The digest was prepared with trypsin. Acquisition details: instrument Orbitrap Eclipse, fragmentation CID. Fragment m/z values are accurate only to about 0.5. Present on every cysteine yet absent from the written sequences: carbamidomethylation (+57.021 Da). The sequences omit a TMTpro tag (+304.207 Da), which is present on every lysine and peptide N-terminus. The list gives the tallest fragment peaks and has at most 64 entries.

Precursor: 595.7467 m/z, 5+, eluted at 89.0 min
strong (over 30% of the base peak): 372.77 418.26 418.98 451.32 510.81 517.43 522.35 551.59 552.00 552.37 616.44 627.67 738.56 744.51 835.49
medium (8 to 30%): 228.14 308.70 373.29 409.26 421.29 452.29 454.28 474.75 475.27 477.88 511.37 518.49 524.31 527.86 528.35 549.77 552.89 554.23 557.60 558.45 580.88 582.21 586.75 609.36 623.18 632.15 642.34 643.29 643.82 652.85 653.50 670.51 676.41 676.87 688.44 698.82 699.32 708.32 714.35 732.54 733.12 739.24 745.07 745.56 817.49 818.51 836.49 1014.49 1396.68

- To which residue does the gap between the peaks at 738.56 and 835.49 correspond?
  The step is 96.93; proline (P) has residue mass 97.05 and matches it.

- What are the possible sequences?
  IVVQPLDAEQTTASGLVIPDTAK (0.99)

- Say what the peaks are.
  b4++ 372.77 | b1+ 418.26 | y1+ 451.32 | y1+ isotope 452.29 | y6++ 474.75 | b2+ 517.43 | b2+ isotope 518.49 | y2+ 522.35 | y7++ 524.31 | y8++ 580.88 | y9++ 609.36 | b3+ 616.44 | y10++ 652.85 | y11++ 688.44 | y4+ 738.56 | y12++ 739.24 | b4+ 744.51 | y5-H2O+ 817.49 | y5+ 835.49 | y5+ isotope 836.49

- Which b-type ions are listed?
  b1, b2, b3 and b4.